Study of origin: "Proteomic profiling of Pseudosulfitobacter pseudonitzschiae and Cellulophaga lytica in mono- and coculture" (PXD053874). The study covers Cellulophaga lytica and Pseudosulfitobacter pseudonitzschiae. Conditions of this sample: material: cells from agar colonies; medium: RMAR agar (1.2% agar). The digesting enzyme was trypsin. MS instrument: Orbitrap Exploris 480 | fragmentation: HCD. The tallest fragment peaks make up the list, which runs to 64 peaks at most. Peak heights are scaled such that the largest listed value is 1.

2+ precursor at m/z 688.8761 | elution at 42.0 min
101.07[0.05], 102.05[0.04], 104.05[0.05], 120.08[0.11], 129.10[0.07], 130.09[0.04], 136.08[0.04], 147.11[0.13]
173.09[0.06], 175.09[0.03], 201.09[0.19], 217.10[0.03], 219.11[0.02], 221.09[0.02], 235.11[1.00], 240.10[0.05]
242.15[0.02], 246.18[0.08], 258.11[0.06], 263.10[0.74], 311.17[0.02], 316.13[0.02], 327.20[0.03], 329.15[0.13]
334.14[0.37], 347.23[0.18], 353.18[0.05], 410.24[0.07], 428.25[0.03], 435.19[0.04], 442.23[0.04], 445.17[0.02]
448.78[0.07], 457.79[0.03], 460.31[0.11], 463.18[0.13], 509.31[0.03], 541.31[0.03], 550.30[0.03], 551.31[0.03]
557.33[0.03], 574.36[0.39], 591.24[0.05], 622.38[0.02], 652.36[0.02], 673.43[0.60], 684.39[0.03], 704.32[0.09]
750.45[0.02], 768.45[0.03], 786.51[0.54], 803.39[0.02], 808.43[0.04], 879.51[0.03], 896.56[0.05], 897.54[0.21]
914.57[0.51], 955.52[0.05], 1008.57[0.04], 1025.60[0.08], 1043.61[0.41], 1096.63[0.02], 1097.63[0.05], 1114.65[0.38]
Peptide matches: {"DFAEQLVNLTVK": "near certain, 99%"}
Modified residues: none
Elemental formula: C62H101N15O20
Precursor mass error: +2.1 ppm
Matched intensity: 91%
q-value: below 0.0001
Protein match: Large ribosomal subunit protein bL12 (rplL, F0RA31)
Location: 6-17
Protein's organism: Cellulophaga lytica
Observed mass: 1375.738 Da
Stretches of unproven order: D1-F2
Peak assignments:
a(2) 235.11
b(2) 263.10
y(6) 673.43
y(7) 786.51
y(8) 914.57
y(9) 1043.61
y(5) 574.36
y(10) 1114.65
b(3) 334.14
y(8)-NH3 897.54
int. AE 201.09
y(3) 347.23
y(1) 147.11
int. AEQ 329.15
b(4) 463.18
immonium F 120.08
y(4) 460.31
b(6) 704.32
y(2) 246.18
y(9)-H2O 1025.60
y(1)-H2O 129.10
y(8)-H2O²⁺ 448.78
int. AE-CO 173.09
int. EQ 258.11
b(5) 591.24
immonium Q 101.07
y(10)-NH3 1097.63
int. EQ-H2O 240.10
y(8)-H2O 896.56
y(1)-NH3 130.09
immonium E 102.05
int. AEQL 442.23
a(4) 435.19
int. LVN 327.20
y(5)-NH3 557.33
y(8)²⁺ 457.79
int. VNLT 428.25
y(10)-H2O 1096.63
int. FA 219.11
b(7) 803.39
b(3)-H2O 316.13
int. QL 242.15
b(4)-H2O 445.17